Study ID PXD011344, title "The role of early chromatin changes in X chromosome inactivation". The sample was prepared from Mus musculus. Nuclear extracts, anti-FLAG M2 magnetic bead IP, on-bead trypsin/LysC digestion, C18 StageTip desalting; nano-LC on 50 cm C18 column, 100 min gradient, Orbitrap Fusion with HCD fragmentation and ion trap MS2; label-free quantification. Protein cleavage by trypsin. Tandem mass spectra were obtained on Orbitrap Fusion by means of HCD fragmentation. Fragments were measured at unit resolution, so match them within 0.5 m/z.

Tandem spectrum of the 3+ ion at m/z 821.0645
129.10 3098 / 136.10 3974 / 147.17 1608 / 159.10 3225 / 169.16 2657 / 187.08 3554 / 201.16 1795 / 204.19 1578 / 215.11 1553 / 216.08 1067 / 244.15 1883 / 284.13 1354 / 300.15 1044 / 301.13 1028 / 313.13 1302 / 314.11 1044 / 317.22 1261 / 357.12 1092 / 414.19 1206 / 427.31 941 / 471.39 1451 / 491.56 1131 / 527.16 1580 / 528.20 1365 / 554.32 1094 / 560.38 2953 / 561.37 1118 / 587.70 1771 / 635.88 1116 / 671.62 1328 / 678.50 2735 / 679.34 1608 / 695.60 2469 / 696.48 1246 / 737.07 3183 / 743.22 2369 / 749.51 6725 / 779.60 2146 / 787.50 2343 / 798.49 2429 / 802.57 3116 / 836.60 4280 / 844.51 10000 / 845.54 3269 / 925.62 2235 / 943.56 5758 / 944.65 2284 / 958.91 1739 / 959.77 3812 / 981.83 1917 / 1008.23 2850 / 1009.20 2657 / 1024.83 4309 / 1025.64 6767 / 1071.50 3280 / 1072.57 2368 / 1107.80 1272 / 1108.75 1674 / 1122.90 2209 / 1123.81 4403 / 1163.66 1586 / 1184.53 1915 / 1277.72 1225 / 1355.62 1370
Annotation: 147.17 (y1) | 204.19 (y2) | 317.22 (y3) | 560.38 (y5) | 787.50 (y7) | 844.51 (y8) | 943.56 (y9) | 1163.66 (y11) | 1277.72 (y12) | 187.08 (b2) | 1071.50 (b10) | 1184.53 (b11) | 1355.62 (b13) | 678.50 (b13^2) | 129.10 (y1-H2O) | 925.62 (y9-H2O) | 169.16 (b2-H2O) | 284.13 (b3-NH3) | 159.10 (a2) | 136.10 (immonium Y) | 561.37 (y5+i) | 845.54 (y8+i) | 944.65 (y9+i) | 1072.57 (b10+i)
First choice: SVNDSMHQTAINGYVGNINELGK
Confidence: very strong
Competing matches: none
Modified residues: none | Calculated monoisotopic mass: 2460.1703 Da | Backbone bonds with an ion: 12 of 22 | Source protein: Mcf.2 transforming sequence (Mcf2, Q8BLE2) | Protein positions: 773-795 | Protein's organism: Mus musculus